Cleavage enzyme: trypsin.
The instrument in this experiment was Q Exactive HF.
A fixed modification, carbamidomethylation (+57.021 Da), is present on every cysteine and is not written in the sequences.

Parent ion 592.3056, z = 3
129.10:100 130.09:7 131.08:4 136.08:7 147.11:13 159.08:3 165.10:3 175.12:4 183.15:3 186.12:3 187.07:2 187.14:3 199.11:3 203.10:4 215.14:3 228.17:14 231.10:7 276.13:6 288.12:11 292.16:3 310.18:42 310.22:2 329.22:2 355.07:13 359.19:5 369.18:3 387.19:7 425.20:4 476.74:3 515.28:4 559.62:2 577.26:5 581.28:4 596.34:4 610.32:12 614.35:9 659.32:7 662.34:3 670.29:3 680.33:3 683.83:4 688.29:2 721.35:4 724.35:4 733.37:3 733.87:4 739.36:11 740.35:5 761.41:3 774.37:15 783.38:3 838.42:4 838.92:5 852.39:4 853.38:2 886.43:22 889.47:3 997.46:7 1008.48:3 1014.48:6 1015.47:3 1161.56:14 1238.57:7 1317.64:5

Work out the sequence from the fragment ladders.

At charge 3+, a precursor m/z of 592.3056 gives a neutral mass of 1773.895 Da.

y series | from C-terminus | start H2O + H+ (19.018):
y1 147.11: +128.09 = K
y2 310.18: +163.07 = Y
y3 425.20: +115.02 = D
y5 610.32: +185.12 = a gap that may be G + K (this step gives no order)
y6 739.36: +129.04 = E
y7 886.43: +147.07 = F
y8 1014.48: +128.05 = Q
y9 1161.56: +147.08 = F
y11 1317.64: +156.08 = a gap that may be G + V (this step gives no order)
MH+ exceeds the last y ion by 457.26, corresponding to a stretch that the mass alone does not identify

Stepping through the b ions from the N-terminus, beginning from a proton (1.007):
b2 228.17: +227.16 = a gap that may be K + V (this step gives no order)
b3 329.22: +101.05 = T
b 515.28: +186.06 = a gap that may be W, or A + D, or E + G (this step gives no order)
b 614.35: +99.07 = V
b 761.41: +147.06 = F
b 889.47: +128.06 = Q

From b 329.22, y 1317.64 and the neutral mass: 129.05 = E
From b 515.28, y 1317.64 and the neutral mass: 57.01 = G

Combined: <227.16>TEGVFQFE<185.12>DYK. These steps give only the mass of each gap.

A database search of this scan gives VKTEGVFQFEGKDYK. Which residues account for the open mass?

VK accounts for the 227.16 gap (calc. 227.163).
GK accounts for the 185.12 gap (calc. 185.116).
Calculated mass 1773.894 Da; observed 1773.895 Da.

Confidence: very high
Ion assignments: [(129.10, "y1-H2O"), (130.09, "y1-NH3"), (136.08, "immonium Y"), (147.11, "y1"), (159.08, "int EG-CO"), (186.12, "int GK"), (187.07, "int EG"), (203.10, "int TE-CO"), (228.17, "b2"), (231.10, "int TE"), (276.13, "int FQ"), (288.12, "int TEG"), (292.16, "y2-H2O"), (310.18, "y2"), (329.22, "b3"), (359.19, "int KTE"), (387.19, "int TEGV"), (425.20, "y3"), (515.28, "b5"), (581.28, "y9^2+"), (596.34, "b6-H2O"), (610.32, "y5"), (614.35, "b6"), (659.32, "y11^2+"), (721.35, "y6-H2O"), (733.37, "b13^2+"), (733.87, "b13^2+ M+1"), (739.36, "y6"), (761.41, "b7"), (774.37, "y13^2+"), (838.42, "y14^2+"), (838.92, "y14^2+ M+1"), (886.43, "y7"), (889.47, "b8"), (997.46, "y8-NH3"), (1014.48, "y8"), (1161.56, "y9"), (1317.64, "y11")]